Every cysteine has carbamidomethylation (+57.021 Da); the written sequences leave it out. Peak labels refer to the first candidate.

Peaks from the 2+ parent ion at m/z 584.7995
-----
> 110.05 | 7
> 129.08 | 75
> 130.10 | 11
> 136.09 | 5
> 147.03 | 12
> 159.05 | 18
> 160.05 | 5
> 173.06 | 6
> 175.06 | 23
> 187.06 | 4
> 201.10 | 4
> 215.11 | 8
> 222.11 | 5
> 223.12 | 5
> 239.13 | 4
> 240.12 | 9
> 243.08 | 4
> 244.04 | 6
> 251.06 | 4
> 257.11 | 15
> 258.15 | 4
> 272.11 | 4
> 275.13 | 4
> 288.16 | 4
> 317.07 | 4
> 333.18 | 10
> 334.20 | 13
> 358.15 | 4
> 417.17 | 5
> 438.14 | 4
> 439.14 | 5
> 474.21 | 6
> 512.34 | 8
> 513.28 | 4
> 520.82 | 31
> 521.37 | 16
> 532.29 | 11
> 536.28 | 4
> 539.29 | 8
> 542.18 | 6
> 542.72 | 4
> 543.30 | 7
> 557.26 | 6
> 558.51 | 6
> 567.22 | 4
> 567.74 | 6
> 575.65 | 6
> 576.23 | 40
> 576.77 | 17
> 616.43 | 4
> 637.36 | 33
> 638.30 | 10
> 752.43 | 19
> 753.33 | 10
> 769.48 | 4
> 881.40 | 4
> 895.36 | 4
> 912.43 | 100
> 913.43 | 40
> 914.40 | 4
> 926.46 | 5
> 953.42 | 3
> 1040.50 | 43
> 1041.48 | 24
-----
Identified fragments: 175.06 = y1; 288.16 = y2; 474.21 = y3; 637.36 = y4; 752.43 = y5; 912.43 = y6; 1040.50 = y7; 520.82 = y7^2; 257.11 = b2; 417.17 = b3; 532.29 = b4; 881.40 = b6; 895.36 = y6-17; 239.13 = b2-18; 240.12 = b2-17; 576.23 = p-18^2; 576.77 = p-17^2; 136.09 = Y immonium; 159.05 = W immonium; 638.30 = y4 iso1; 753.33 = y5 iso1; 913.43 = y6 iso1; 1041.48 = y7 iso1
Sequences that fit:
- KKCDYWIR (firm)
PTMs: only the fixed ones; Elemental formula: C53H81N15O13S; Intensity explained: 60%; From protein: Neutrophil gelatinase-associated lipocalin (LCN2, P80188); Residues: 94-101; Neutral mass: 1167.584 Da

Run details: Source organism: Homo sapiens. Sample details: material: cervical cytology cells (ThinPrep liquid-based sample); method: Orbitrap Fusion, DDA. Enzyme: trypsin. Fragment tolerance: 0.5 m/z.